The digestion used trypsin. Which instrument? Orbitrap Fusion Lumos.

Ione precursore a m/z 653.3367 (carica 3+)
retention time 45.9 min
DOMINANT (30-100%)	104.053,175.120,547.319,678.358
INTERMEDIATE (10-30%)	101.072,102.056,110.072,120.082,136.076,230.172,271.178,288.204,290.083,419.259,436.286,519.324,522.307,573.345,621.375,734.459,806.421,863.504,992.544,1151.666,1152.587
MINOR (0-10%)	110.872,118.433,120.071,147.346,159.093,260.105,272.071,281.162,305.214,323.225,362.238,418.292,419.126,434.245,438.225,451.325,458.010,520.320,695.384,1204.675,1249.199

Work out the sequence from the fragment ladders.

Precursor: m/z 653.3367; charge: 3+; neutral mass: 1956.988 Da.

Start at 19.018 (water plus a proton) and follow the y series from the C-terminus:
y1 175.120: +156.102 = R
y2 288.204: +113.084 = L/I
y4 522.307: +234.103 = a gap that could be A + Y, or F + S, or H + P
y5 621.375: +99.068 = V
y6 734.459: +113.084 = L/I
y7 863.504: +129.045 = E
y8 992.544: +129.040 = E
y9 1152.587: +160.043 = C(+57.02)
What is left from the last y ion to MH+: 805.41 = an open gap

b ladder as read from the N-terminus, with a proton (1.007) as the base:
b1 362.238: +361.231 = G with the terminal +304.21
b2 419.259: +57.021 = G
b3 547.319: +128.060 = Q
b4 678.358: +131.039 = M
b5 806.421: +128.063 = Q

Together the steps give [+304.2071]-GGQMQC[+57.0215]EELV[234.103]LR, with each open stretch written as its mass. L stands for leucine or isoleucine, which have the same mass.

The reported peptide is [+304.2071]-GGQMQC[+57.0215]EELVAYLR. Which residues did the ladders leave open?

234.103 = AY (calculated 234.100)
The whole peptide comes to 1956.972 Da, against 1956.988 measured.

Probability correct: 99%
Interpreted peaks: imm. Q (101.072) | imm. E (102.056) | imm. M (104.053) | imm. Y (136.076) | y1 (175.120) | internal QM (260.105) | y2-NH3 (271.178) | internal C[+57.0215]E-H2O (272.071) | y2 (288.204) | internal C[+57.0215]E (290.083) | cleaved tag (305.214) | b1 (362.238) | internal C[+57.0215]EE (419.126) | b2 (419.259) | y3-NH3 (434.245) | a3 (519.324) | y4 (522.307) | b3 (547.319) | y5 (621.375) | b4 (678.358) | y6 (734.459) | b5 (806.421) | y7 (863.504) | y8 (992.544) | y9 (1152.587)